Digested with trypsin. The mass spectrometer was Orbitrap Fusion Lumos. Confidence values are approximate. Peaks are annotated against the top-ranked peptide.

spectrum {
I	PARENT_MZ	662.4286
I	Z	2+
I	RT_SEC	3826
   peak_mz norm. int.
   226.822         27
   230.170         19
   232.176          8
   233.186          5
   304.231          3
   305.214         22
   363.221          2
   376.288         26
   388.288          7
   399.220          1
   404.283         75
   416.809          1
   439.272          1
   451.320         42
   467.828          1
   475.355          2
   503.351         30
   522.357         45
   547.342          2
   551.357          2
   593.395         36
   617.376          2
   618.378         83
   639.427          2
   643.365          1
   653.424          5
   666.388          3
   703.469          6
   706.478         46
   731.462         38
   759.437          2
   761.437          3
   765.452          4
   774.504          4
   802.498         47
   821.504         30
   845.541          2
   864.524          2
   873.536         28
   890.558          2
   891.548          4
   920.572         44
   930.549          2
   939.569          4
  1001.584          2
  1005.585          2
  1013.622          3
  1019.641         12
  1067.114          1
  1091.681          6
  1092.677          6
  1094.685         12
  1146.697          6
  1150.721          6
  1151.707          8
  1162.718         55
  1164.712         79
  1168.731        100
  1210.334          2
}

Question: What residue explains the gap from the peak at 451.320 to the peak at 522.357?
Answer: The match is alanine (A): gap 71.037, residue mass 71.037.

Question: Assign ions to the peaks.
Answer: 451.320 [y1 +K[TMTpro]], 522.357 [y2 +A], 593.395 [y3 +A], 706.478 [y4 +L], 821.504 [y5 +D], 920.572 [y6 +V], 404.283 [b1 +[TMTpro]-V], 503.351 [b2 +V], 618.378 [b3 +D], 731.462 [b4 +L], 802.498 [b5 +A], 873.536 [b6 +A], 376.288 [a1], 475.355 [a2], 703.469 [a4], 774.504 [a5], 845.541 [a6], 653.424 [parent-H2O(2+)], 399.220 [int VDLA], 305.214 [tag ion]

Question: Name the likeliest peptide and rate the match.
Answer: {"[TMTpro]-VVDLAAK[TMTpro]": "99%"}